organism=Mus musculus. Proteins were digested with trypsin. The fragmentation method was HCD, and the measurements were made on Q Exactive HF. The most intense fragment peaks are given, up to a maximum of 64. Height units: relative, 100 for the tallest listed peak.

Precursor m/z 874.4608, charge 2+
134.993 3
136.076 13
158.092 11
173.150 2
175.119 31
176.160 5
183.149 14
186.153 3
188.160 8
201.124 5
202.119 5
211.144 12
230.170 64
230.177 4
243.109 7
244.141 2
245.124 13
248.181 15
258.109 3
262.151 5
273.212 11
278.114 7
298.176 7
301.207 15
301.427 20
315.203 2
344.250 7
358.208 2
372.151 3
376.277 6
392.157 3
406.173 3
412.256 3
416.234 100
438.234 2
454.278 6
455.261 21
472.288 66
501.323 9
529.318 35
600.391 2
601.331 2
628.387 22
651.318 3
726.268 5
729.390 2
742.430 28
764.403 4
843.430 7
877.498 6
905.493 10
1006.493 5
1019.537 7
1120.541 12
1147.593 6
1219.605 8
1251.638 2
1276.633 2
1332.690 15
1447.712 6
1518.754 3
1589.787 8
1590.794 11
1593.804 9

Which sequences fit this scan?
(tmt)-ADIVNYNQEPLSR
Confidence: confident, 99%
Close rivals: n/a

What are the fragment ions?
175.119 y1, 262.151 y2, 472.288 y4, 601.331 y5, 729.390 y6, 843.430 y7, 1006.493 y8, 1120.541 y9, 1219.605 y10, 1332.690 y11, 1447.712 y12, 301.207 b1, 416.234 b2, 529.318 b3, 628.387 b4, 742.430 b5, 905.493 b6, 1019.537 b7, 1147.593 b8, 1276.633 b9, 158.092 y1-NH3, 244.141 y2-H2O, 245.124 y2-NH3, 358.208 y3-NH3, 454.278 y4-H2O, 455.261 y4-NH3, 273.212 a1, 501.323 a3, 600.391 a4, 877.498 a6, 183.149 internal-PL-CO, 201.124 internal-LS, 211.144 internal-PL, 243.109 internal-NQ, 258.109 internal-QE, 278.114 internal-NY, 298.176 internal-PLS, 372.151 internal-NQE, 392.157 internal-NYN, 406.173 internal-YNQ, 136.076 imm. Y, 230.170 tag ion

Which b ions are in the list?
b1, b2, b3, b4, b5, b6, b7, b8 and b9.

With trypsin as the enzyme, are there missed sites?
None.

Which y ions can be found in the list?
y1, y2, y4, y5, y6, y7, y8, y9, y10, y11 and y12.